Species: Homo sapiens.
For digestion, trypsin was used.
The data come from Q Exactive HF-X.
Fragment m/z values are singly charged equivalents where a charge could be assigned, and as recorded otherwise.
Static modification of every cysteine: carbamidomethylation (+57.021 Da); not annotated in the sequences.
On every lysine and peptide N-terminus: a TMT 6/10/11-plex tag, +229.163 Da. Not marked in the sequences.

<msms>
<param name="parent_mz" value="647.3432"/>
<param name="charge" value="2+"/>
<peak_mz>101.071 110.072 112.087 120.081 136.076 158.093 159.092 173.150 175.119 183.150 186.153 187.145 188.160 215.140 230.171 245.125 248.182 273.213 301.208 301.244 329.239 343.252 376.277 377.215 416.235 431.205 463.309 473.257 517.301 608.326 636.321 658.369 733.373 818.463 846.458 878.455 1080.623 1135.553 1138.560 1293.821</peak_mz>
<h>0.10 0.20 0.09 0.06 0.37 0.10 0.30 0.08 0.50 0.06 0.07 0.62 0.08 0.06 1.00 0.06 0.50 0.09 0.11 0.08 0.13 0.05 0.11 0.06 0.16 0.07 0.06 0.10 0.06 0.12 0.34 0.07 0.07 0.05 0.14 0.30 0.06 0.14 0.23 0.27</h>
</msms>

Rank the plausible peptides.
ADGYPIWSR (confidence 0.99)

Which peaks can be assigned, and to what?
175.119 is y1, 658.369 is y5, 878.455 is y7, 301.208 is b1, 416.235 is b2, 473.257 is b3, 636.321 is b4, 733.373 is b5, 846.458 is b6, 158.093 is y1-NH3, 245.125 is y2-NH3, 431.205 is y3-NH3, 273.213 is a1, 608.326 is a4, 818.463 is a6, 112.087 is imm R-NH3, 136.076 is imm Y, 159.092 is imm W, 230.171 is intact tag

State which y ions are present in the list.
y1, y5 and y7.